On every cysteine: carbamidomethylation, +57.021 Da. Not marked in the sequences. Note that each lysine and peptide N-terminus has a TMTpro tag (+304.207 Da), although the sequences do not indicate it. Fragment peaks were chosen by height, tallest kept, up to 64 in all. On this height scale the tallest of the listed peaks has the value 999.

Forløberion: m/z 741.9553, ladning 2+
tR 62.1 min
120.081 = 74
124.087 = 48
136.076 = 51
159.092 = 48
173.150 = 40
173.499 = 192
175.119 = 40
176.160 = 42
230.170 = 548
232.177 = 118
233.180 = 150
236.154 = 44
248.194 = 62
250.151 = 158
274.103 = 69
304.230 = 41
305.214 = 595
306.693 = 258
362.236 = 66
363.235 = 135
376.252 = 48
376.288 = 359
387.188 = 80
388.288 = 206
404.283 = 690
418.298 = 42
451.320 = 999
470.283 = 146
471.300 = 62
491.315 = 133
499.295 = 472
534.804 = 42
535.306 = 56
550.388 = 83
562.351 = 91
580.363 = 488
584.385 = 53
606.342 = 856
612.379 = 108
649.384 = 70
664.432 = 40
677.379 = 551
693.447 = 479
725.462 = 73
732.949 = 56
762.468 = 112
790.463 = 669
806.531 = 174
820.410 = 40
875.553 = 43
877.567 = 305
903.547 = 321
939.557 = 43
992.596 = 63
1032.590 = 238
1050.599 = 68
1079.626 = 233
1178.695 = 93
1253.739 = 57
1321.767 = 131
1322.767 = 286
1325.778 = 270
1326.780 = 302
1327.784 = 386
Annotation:
* 274.10 = internal SDA
* 305.21 = tag ion
* 376.29 = a1
* 387.19 = internal SDAL
* 404.28 = b1
* 451.32 = y1
* 491.32 = b2
* 562.35 = y2-H2O
* 580.36 = y2
* 606.34 = b3
* 649.38 = a4
* 677.38 = b4
* 693.45 = y3
* 732.95 = p-H2O 2+
* 762.47 = a5
* 790.46 = b5
* 806.53 = y4
* 875.55 = a6
* 877.57 = y5
* 903.55 = b6
* 992.60 = y6
* 1032.59 = b7
* 1079.63 = y7
Best hit: VSDALLEK (99%)
Molecular formula: C54[13C]14H117N11[15N]4O20
Monoisotopic mass: 1481.8950 Da
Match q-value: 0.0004
Organism: Rattus norvegicus
Residues whose order the peaks leave open: none

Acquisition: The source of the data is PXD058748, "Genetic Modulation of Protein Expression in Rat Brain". Species: Rattus norvegicus. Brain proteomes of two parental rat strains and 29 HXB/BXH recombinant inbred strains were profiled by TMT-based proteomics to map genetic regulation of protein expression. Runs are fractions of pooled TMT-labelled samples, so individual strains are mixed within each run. The digesting enzyme was trypsin. The measurements used Orbitrap Fusion as the mass spectrometer and HCD for fragmentation.